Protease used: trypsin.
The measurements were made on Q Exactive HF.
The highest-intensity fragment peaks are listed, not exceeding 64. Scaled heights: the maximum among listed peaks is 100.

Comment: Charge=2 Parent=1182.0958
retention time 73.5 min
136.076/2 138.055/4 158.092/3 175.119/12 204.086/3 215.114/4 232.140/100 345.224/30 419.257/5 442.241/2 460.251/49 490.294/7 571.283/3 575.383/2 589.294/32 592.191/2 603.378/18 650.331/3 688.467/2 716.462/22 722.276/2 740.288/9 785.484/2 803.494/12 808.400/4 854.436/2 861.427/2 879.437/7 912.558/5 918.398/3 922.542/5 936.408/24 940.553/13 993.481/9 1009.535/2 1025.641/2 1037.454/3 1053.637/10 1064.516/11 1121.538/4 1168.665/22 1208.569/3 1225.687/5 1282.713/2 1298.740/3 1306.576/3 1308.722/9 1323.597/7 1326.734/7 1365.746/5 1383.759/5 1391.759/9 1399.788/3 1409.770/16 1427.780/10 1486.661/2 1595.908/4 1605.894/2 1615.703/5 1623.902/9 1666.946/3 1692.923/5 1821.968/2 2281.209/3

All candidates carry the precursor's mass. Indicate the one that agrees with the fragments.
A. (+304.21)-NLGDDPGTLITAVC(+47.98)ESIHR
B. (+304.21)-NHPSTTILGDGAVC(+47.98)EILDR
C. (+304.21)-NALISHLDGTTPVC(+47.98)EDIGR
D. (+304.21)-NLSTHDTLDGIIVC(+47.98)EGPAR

Candidate C: (+304.21)-NALISHLDGTTPVC(+47.98)EDIGR. Matched b and y ions by option: 2 for A, 4 for B, 20 for C and 2 for D.

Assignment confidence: good, 90%
Labelled peaks: 175.119 is y1; 232.140 is y2; 345.224 is y3; 460.251 is y4; 589.294 is y5; 740.288 is y6; 936.408 is y8; 1037.454 is y9; 419.257 is b1; 490.294 is b2; 603.378 is b3; 716.462 is b4; 803.494 is b5; 940.553 is b6; 1053.637 is b7; 1168.665 is b8; 1225.687 is b9; 1326.734 is b10; 1427.780 is b11; 1623.902 is b13; 158.092 is y1-17; 215.114 is y2-17; 442.241 is y4-18; 571.283 is y5-18; 722.276 is y6-18; 918.398 is y8-18; 785.484 is b5-18; 922.542 is b6-18; 1308.722 is b10-18; 1409.770 is b11-18; 1605.894 is b13-18; 879.437 is b14-17^2; 575.383 is a3; 688.467 is a4; 912.558 is a6; 1025.641 is a7; 1298.740 is a10; 1399.788 is a11; 1595.908 is a13; 592.191 is int. PVC(+47.98)ED